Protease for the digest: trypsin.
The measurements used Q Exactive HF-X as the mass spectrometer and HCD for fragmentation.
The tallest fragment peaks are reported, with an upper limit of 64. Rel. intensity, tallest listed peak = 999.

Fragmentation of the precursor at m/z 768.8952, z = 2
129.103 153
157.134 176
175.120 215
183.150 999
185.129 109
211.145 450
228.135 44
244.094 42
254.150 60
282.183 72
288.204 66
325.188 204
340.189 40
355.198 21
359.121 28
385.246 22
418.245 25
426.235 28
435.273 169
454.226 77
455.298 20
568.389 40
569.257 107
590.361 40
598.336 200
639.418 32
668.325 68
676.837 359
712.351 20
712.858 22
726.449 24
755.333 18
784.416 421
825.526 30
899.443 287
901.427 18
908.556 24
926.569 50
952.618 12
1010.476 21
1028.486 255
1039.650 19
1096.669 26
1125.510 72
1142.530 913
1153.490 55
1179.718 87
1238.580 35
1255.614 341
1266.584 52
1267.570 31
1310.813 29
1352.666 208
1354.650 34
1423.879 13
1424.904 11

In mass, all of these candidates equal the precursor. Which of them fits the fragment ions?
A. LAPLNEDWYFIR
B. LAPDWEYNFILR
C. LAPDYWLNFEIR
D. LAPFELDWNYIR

Answer: A (LAPLNEDWYFIR).

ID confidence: 0.99
Explained peaks:
m/z 175.120: y1+
m/z 288.204: y2+
m/z 435.273: y3+
m/z 598.336: y4+
m/z 784.416: y5+
m/z 899.443: y6+
m/z 1028.486: y7+
m/z 1142.530: y8+
m/z 1255.614: y9+
m/z 1352.666: y10+
m/z 676.837: y10++
m/z 712.351: y11++
m/z 185.129: b2+
m/z 282.183: b3+
m/z 418.245: y3-NH3+
m/z 1010.476: y7-H2O+
m/z 1125.510: y8-NH3+
m/z 1238.580: y9-NH3+
m/z 668.325: y10-NH3++
m/z 157.134: a2+
m/z 183.150: int PL-CO
m/z 211.145: int PL
m/z 228.135: int LN
m/z 244.094: int NE
m/z 325.188: int PLN
m/z 359.121: int NED
m/z 569.257: int PLNED
m/z 755.333: int PLNEDW
m/z 712.858: y11++ iso1